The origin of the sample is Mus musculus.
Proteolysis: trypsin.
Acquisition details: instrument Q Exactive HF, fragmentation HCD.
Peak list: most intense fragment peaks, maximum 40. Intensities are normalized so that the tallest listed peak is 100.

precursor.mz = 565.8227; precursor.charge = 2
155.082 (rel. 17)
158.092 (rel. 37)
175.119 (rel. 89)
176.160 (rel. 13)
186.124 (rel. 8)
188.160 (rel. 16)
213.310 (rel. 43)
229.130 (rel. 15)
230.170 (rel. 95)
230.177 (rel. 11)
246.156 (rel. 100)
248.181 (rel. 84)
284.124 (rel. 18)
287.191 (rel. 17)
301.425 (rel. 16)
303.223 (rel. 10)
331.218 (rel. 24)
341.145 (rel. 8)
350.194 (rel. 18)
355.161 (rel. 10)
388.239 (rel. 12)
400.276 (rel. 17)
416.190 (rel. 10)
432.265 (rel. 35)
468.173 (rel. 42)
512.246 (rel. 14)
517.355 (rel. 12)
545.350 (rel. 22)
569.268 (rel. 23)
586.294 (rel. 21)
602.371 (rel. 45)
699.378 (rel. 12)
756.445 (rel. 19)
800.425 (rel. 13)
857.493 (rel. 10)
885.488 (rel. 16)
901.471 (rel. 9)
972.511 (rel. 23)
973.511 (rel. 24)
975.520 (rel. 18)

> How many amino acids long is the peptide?
Residues: 9.

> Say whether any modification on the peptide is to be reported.
Yes, the peptide bears a TMT 6/10/11-plex tag on the N-terminus.

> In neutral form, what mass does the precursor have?
In daltons, 1129.631, from (m/z − 1.00728) × 2.

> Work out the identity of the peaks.
- y1 +R, 175.119
- y2 +A, 246.156
- y6, 586.294
- y7 +L, 699.378
- y7++, 350.194
- y8 +T, 800.425
- b1 +[+229.1629]-T, 331.218
- b2 +T, 432.265
- b3 +L, 545.350
- b4 +G, 602.371
- b6 +PG, 756.445
- b7 +E, 885.488
- y1-NH3, 158.092
- y2-NH3, 229.130
- y5-NH3, 512.246
- y6-NH3, 569.268
- a1, 303.223
- a3, 517.355
- a7, 857.493
- int GP, 155.082
- int PGE, 284.124
- int GPGE, 341.145
- int PGEA, 355.161
- whole tag, 230.170

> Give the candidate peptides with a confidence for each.
[+229.1629]-TTLGPGEAR
Match confidence: very strong, 99%
Other contenders: n/a

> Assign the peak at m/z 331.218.
The identity of the m/z 331.218 peak is b1: the first residue (T), charge 1+.

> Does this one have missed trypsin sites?
Zero missed sites.

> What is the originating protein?
Fibrosin-like 1 (Fbrsl1, E9Q9T0), residues 1009 to 1017 (other genes whose proteins hold it: 1).

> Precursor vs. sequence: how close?
Calculation gives m/z 565.8220, hence an error of +1.3 ppm.